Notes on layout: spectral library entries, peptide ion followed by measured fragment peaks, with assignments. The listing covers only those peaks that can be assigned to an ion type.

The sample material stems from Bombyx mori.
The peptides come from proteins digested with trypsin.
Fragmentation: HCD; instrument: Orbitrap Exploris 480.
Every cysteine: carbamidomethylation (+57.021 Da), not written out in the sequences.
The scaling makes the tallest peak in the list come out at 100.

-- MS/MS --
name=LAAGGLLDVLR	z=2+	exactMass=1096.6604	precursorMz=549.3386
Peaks
115.0867: 8% = int AA-CO; 129.0663: 5% = int AG; 143.0820: 8% = int AA; 157.1339: 69% = a2; 175.1193: 28% = y1; 185.1289: 73% = b2
186.0871: 6% = int AGG; 228.1349: 5% = int GGL; 256.1686: 6% = b3; 271.1775: 12% = y2-NH3; 288.2034: 6% = y2; 299.1723: 9% = int AGGL
387.2722: 22% = y3; 502.3002: 22% = y4; 615.3841: 38% = y5; 785.4904: 21% = y7; 842.5119: 67% = y8; 913.5485: 100% = y9
984.5853: 31% = y10
Confidence: 99%

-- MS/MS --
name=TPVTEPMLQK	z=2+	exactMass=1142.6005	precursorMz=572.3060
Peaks
129.1026: 56% = y1-H2O; 130.0866: 26% = y1-NH3; 147.1133: 50% = y1; 171.1133: 65% = a2; 181.0972: 9% = b2-H2O; 199.1082: 53% = b2
257.1621: 16% = y2-H2O; 258.1444: 20% = y2-NH3; 275.1713: 20% = y2; 280.1670: 14% = b3-H2O; 298.1772: 26% = b3; 342.1855: 13% = int PML
381.2135: 8% = b4-H2O; 388.2567: 22% = y3; 399.2260: 9% = b4; 427.2219: 10% = int PVTE; 470.2442: 18% = int PMLQ; 510.2627: 10% = b5-H2O
521.7856: 24% = y9 2+; 528.2637: 9% = b5; 616.3506: 99% = y5; 727.3816: 15% = y6-H2O; 745.3981: 19% = y6; 756.3633: 9% = b7
846.4409: 100% = y7; 945.5103: 44% = y8
Confidence: 99%